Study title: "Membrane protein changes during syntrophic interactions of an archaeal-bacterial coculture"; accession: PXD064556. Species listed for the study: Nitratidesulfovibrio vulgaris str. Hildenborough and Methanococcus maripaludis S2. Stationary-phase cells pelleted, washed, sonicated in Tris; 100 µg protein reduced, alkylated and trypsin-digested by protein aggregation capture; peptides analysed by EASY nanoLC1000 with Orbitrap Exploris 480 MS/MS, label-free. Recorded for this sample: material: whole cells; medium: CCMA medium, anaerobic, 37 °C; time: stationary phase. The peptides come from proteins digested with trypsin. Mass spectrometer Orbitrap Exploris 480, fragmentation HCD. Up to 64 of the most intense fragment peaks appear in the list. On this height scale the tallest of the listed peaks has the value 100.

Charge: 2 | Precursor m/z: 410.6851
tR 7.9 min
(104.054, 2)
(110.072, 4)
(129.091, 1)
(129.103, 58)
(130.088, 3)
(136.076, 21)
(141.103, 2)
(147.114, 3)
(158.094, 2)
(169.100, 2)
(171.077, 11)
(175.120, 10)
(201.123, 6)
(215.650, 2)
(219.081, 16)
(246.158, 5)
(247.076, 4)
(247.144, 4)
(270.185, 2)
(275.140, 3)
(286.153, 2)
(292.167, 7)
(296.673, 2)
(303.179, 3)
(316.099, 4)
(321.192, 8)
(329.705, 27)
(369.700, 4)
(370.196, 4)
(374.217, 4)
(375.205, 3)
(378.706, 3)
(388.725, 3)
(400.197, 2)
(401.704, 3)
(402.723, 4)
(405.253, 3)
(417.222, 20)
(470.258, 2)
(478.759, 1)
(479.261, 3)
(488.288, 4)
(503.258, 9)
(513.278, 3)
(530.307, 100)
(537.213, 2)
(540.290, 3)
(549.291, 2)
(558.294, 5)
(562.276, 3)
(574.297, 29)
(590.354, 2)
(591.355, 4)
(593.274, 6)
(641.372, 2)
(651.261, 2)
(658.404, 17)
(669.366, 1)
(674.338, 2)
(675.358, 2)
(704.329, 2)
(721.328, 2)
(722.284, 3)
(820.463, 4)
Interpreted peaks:
175.120  y1 +R
246.158  y2 +A
374.217  y3 +Q
503.258  y4 +E
574.297  y5 +A
247.076  b2 +DM
158.094  y1-NH3
219.081  a2
104.054  immonium M
Peptide candidates:
  DMAEQAR - firm, 99%
Monoisotopic mass: 819.3545 Da
Error: +1.4 ppm
Intensity explained: 17%
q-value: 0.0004
Organism: Nitratidesulfovibrio vulgaris
Measured neutral mass: 819.356 Da